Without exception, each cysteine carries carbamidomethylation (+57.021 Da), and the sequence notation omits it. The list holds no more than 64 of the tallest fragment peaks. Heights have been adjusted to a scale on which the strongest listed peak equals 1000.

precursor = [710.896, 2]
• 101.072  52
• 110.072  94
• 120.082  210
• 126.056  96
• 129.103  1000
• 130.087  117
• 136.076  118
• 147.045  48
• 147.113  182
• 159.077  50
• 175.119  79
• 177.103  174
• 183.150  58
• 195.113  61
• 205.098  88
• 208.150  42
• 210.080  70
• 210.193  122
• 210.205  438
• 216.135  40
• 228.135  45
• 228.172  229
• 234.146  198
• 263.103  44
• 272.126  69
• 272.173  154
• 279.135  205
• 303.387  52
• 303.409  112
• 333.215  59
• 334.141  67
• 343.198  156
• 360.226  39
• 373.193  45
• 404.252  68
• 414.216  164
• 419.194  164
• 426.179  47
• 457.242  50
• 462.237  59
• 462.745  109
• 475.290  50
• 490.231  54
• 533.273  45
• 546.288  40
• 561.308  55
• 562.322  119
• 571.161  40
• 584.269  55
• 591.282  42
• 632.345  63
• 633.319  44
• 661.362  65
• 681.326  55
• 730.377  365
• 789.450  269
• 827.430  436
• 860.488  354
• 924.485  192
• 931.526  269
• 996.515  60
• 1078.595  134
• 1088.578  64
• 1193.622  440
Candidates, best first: {"VKDFAAGGISAAVSK": 0.99}
Modifications: none
Molecular formula: C63H105N17O20
Calculated mass: 1419.7722 Da
Backbone bonds with an ion: 12 of 14
Protein: ADP,ATP carrier protein (sesB, Q26365)
Protein positions: 24-38
Observed mass: 1419.777 Da
Order not shown by the fragments: G7-I9
Annotation: 120.082: imm F | 129.103: y1-18 | 130.087: y1-17 | 147.113: y1 | 216.135: y2-18 | 228.135: int. GGI | 228.172: b2 | 234.146: y2 | 333.215: y3 | 334.141: int. DFA | 343.198: b3 | 404.252: y4 | 462.237: int. KDFA | 475.290: y5 | 561.308: b5 | 562.322: y6 | 632.345: b6 | 661.362: y14(2+) | 789.450: y9 | 860.488: y10 | 931.526: y11 | 1078.595: y12 | 1088.578: b12 | 1193.622: y13

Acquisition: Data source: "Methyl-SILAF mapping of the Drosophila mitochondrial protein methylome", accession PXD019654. Taxonomy: Drosophila melanogaster. For digestion, trypsin was used. The experiment used HCD for fragmentation.